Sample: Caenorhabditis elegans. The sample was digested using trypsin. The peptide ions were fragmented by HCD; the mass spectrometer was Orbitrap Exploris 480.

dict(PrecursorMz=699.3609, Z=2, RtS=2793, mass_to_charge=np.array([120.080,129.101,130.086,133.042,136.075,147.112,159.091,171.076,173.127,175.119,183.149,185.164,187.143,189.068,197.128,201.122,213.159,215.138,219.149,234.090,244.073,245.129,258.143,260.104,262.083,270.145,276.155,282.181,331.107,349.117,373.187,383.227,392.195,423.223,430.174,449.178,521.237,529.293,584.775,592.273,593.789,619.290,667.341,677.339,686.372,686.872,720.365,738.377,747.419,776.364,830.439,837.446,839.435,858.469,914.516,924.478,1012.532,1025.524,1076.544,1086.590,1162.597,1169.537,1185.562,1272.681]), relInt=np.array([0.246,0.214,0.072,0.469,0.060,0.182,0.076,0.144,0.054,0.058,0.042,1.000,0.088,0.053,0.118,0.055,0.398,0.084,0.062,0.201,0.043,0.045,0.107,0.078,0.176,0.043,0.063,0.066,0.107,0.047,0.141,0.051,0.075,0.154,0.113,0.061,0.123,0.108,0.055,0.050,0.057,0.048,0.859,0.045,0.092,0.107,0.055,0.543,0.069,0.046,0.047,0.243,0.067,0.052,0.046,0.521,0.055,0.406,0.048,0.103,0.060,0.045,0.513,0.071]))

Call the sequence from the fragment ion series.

Given a precursor m/z of 699.3609 and a charge of 2+, the neutral mass equals 1396.707 Da.

The y ions, taken from the C-terminus, build up from water plus a proton (19.018):
y1 147.112: +128.094 = K
y2 276.155: +129.043 = E
y3 423.223: +147.068 = F
y5 667.341: +244.118 = perhaps F + P, or L/I + M (order unknown)
y6 738.377: +71.036 = A
y7 837.446: +99.069 = V
y8 924.478: +87.032 = S
y9 1025.524: +101.046 = T
y10 1185.562: +160.038 = C(+57.02)
Subtracting the last y ion from MH+: 212.15 = perhaps L/I + V (order unknown)

With a proton (1.007) as the starting point, the b ladder from the N-terminus reads:
b2 213.159: +212.152 = perhaps L/I + V (order unknown)
b3 373.187: +160.028 = C(+57.02)

That gives <gap 212.152>C[+57.0215]TSVA<gap 244.118>FEK; these steps do not settle the rest.

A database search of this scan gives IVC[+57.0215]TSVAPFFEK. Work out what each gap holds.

212.152: IV, 212.152 by calculation
244.118: PF, 244.121 by calculation
Calculated mass 1396.706 Da; observed 1396.707 Da.

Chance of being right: 99%
Fragment matches: 147.11 -> y1 +K, 276.16 -> y2 +E, 423.22 -> y3 +F, 667.34 -> y5 +PF, 738.38 -> y6 +A, 837.45 -> y7 +V, 924.48 -> y8 +S, 1025.52 -> y9 +T, 1185.56 -> y10 +C[+57.0215], 213.16 -> b2 +IV, 373.19 -> b3 +C[+57.0215], 129.10 -> y1-H2O, 130.09 -> y1-NH3, 258.14 -> y2-H2O, 720.37 -> y6-H2O, 584.78 -> y10-NH3²⁺, 185.16 -> a2, 234.09 -> internal C[+57.0215]T-CO, 244.07 -> internal C[+57.0215]T-H2O, 245.13 -> internal PF, 260.10 -> internal VC[+57.0215], 262.08 -> internal C[+57.0215]T, 331.11 -> internal C[+57.0215]TS-H2O, 349.12 -> internal C[+57.0215]TS, 392.20 -> internal PFF, 521.24 -> internal PFFE, 120.08 -> immonium F, 133.04 -> immonium C(cam)